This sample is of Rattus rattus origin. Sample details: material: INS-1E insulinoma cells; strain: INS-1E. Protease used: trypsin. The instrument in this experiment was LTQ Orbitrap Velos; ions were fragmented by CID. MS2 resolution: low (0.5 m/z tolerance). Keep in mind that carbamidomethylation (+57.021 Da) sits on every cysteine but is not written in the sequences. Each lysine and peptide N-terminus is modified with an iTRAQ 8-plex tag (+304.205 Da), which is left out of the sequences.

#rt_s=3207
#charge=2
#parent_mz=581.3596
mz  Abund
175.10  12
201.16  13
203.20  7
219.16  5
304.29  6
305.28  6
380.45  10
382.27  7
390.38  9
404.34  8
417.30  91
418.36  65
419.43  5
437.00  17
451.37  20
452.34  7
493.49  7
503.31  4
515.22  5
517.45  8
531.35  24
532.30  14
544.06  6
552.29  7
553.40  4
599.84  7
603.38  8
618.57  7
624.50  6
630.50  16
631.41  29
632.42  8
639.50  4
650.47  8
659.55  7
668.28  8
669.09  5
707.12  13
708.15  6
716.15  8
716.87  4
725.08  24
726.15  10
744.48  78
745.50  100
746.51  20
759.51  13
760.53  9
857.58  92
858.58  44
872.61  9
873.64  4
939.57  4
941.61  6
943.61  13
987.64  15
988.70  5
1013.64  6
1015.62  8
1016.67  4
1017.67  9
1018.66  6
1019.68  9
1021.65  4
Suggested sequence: ILVDLER (80%); or LLVDLER (20%)
Measured neutral mass: 1160.705 Da
Fragment assignments (first sequence): 175.10 (y1), 304.29 (y2), 390.38 (a1), 417.30 (y3), 515.22 (y4-NH3), 531.35 (b2), 532.30 (y4), 630.50 (b3), 631.41 (y5), 632.42 (y5 M+1), 744.48 (y6), 745.50 (b4), 746.51 (b4 M+1), 987.64 (b6), 988.70 (b6 M+1)